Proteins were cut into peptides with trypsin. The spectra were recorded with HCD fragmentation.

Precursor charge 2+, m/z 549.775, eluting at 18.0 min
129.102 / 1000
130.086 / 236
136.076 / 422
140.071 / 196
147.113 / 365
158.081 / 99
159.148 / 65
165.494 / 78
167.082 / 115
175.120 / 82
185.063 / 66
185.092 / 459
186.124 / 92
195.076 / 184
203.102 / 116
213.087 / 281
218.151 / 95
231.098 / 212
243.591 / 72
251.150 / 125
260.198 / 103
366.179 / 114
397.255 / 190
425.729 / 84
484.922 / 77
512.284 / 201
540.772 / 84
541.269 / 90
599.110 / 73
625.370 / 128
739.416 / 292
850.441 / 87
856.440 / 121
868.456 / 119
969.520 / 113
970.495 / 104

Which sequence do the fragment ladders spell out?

Precursor m/z 549.775 at 2+ works out to 1097.535 Da neutral mass.

For the y series, read from the C-terminus and start from water plus a proton (19.018):
y1 147.113: +128.095 = K
y2 260.198: +113.085 = L/I
y3 397.255: +137.057 = H
y4 512.284: +115.029 = D
y5 625.370: +113.086 = L/I
y6 739.416: +114.046 = N
y7 868.456: +129.040 = E
From the last y ion up to MH+: 230.09 = a gap consistent with E + T

Result: [gap 230.09]ENLDHLK, incomplete where a mass is shown. Mass does not tell L from I, so L stands for either.

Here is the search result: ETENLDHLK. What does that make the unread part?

230.09 = ET (calculated 230.090)
Total: 1097.535 Da calculated, 1097.535 Da from the precursor.

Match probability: 0.99
Fragment matches:
129.10: y1-H2O
130.09: y1-NH3
147.11: y1
203.10: a2
213.09: b2-H2O
231.10: b2
251.15: internal HL
260.20: y2
366.18: internal LDH
397.26: y3
425.73: y7-H2O 2+
512.28: y4
540.77: prec-H2O 2+
541.27: prec-NH3 2+
625.37: y5
739.42: y6
850.44: y7-H2O
868.46: y7